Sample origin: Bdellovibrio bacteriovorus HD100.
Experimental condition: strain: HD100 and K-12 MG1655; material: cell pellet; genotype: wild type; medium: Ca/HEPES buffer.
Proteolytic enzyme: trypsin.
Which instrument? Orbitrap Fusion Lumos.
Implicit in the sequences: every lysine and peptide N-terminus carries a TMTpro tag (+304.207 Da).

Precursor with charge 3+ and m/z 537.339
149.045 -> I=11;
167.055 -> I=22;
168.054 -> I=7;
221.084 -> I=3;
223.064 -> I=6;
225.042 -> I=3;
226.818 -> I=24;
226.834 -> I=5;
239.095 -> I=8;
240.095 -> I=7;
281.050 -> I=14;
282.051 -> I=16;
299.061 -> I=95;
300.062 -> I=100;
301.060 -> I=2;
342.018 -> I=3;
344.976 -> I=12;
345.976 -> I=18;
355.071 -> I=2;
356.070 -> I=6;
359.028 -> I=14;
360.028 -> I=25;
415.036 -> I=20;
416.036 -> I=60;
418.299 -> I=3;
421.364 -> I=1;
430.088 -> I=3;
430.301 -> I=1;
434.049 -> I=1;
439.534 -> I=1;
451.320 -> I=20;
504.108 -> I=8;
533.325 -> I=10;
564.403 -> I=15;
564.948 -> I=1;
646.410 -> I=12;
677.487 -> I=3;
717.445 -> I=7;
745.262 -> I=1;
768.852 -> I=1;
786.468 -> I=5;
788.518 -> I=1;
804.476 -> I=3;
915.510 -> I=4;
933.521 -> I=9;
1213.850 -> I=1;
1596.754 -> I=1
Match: IDLASEIIK [99%]
Calculated monoisotopic mass: 1608.9948 Da
Share of listed intensity explained: 16%
Bonds covered: 8 of 8
Source protein: 4-hydroxy-tetrahydrodipicolinate synthase (dapA, Q6MRM9)
Location: 168-176
Taxon: Bdellovibrio bacteriovorus
Measured neutral mass: 1608.995 Da
Order not shown by the fragments: none
Marked peaks:
mz,ion
451.32,y1
564.40,y2
677.49,y3
418.30,b1
533.33,b2
646.41,b3
717.45,b4
804.48,b5
933.52,b6
788.52,y4-H2O
786.47,b5-H2O
915.51,b6-H2O